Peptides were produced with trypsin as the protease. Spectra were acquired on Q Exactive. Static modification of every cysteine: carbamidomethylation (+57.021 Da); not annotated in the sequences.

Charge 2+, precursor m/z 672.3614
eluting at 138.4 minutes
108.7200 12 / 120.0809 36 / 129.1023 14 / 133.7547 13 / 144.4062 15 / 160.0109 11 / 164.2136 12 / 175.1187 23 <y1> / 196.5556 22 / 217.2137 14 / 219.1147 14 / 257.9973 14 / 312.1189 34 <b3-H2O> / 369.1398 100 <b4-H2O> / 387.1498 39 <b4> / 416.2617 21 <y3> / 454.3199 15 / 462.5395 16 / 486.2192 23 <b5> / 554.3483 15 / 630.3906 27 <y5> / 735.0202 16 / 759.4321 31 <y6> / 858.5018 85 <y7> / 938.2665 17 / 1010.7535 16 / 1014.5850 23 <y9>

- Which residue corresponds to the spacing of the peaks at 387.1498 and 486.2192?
  It works out to 99.0694, which fits valine (V) (residue mass 99.0684).

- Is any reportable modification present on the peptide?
  Yes. Modification entry: acetylation on the N-terminus.

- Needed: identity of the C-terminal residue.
  Arginine, R.

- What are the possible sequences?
  [+42.0106]-ADTGVVETLLQR
Reliability: 99%

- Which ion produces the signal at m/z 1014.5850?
  For m/z 1014.5850, the assignment is y9: the last 9 residues (GVVETLLQR), charge 1+.

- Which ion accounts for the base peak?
  At m/z 369.1398: b4-H2O, corresponding to the first 4 residues (ADTG), charge 1+ after loss of water.

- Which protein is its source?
  Phenylalanine--tRNA ligase alpha subunit (FARSA, A0A671Y4H1), residues 2 to 13.